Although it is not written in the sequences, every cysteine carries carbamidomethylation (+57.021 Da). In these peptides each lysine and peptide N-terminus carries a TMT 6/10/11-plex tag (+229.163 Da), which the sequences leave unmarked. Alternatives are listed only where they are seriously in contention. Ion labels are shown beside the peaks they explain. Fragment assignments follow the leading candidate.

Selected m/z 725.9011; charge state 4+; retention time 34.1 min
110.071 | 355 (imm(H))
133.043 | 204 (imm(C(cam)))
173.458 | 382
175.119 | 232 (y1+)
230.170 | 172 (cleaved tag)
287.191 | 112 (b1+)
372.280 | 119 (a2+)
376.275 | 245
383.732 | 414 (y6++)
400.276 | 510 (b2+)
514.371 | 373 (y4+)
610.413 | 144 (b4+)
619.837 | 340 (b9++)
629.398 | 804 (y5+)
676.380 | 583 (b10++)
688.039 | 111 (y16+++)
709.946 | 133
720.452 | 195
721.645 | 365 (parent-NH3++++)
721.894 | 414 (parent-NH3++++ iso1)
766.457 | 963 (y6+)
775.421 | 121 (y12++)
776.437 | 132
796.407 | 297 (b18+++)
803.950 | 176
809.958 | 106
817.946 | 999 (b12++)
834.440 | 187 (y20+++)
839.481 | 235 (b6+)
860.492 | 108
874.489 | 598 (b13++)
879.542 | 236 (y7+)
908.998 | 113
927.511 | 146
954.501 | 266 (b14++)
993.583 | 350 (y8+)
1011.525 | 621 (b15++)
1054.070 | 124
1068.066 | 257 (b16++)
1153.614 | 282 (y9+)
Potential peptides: {"GIPLNDQDRIPWLCNLHDILLR": "99%"}
Modified residues: only the fixed ones
Formula: C127[13C]4H211N36[15N]O35S
Precursor mass error: +2.0 ppm
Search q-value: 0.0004
Protein: Probable gluconokinase (IDNK, Q5T6J7)
Species: Homo sapiens
Neutral mass: 2899.575 Da

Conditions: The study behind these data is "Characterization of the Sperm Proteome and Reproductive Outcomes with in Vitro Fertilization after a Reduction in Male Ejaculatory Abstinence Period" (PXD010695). The sample is from Homo sapiens. Sample conditions: material: sperm from semen; clinical group: normal. Digestion of the proteins employed trypsin. Peptides were fragmented with HCD and the spectra were recorded on Orbitrap Fusion.